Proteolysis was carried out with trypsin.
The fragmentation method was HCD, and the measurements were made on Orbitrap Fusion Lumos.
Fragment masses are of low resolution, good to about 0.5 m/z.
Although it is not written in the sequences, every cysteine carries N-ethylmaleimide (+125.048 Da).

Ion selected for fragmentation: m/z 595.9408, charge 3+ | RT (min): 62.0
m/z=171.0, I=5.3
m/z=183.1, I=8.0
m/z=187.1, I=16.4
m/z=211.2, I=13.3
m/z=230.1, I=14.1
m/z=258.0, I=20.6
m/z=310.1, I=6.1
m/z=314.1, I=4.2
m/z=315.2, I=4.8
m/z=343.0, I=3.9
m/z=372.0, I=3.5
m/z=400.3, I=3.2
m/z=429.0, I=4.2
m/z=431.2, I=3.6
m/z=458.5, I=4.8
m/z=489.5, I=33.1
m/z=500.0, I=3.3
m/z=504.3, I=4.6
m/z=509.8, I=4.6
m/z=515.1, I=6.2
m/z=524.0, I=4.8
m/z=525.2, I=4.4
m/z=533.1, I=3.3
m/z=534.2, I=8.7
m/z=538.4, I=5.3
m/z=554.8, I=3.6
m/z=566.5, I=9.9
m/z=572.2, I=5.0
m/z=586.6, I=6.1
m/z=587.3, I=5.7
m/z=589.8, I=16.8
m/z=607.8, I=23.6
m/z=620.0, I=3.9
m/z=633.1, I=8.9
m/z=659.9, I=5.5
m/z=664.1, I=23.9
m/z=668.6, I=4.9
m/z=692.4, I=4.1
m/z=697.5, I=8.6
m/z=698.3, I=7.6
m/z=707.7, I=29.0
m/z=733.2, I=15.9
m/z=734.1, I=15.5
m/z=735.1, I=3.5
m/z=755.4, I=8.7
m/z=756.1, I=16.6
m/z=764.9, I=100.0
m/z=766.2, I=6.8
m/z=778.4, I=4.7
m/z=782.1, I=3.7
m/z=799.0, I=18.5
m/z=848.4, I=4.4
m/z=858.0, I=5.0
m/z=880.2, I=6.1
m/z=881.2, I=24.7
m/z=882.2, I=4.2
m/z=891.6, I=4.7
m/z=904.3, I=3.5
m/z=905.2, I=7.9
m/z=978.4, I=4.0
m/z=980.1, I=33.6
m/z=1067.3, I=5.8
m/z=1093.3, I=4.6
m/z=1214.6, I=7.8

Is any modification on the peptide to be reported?
No, none to report.

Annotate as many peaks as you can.
| m/z | ion |
|---|---|
| 400.3 | y(3) +QPR |
| 515.1 | y(4) +D |
| 766.2 | y(6) +NH |
| 881.2 | y(7) +D |
| 1067.3 | y(8) +W |
| 534.2 | y(8)(2+) |
| 1214.6 | y(9) +F |
| 607.8 | y(9)(2+) |
| 664.1 | y(10)(2+) +L |
| 707.7 | y(11)(2+) +S |
| 764.9 | y(12)(2+) +N |
| 858.0 | y(13)(2+) +W |
| 258.0 | b(2) +AW |
| 372.0 | b(3) +N |
| 572.2 | b(5) +SL |
| 230.1 | a(2) or b(4)(2+) |
| 756.1 | y(12)-H2O(2+) or y(12)-NH3(2+) |
| 589.8 | precursor-H2O(3+) |
| 882.2 | y(7) isotope |

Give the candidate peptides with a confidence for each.
AWNSLFWDNHDQPR
Confidence: firm

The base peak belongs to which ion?
Identity of m/z 764.9: y(12)(2+) - the last 12 residues (NSLFWDNHDQPR), charge 2+.

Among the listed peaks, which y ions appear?
y3, y4, y6, y7, y8, y9, y10, y11, y12 and y13.

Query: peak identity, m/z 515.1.
m/z 515.1 represents y(4), namely the last 4 residues (DQPR), charge 1+.

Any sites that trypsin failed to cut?
No.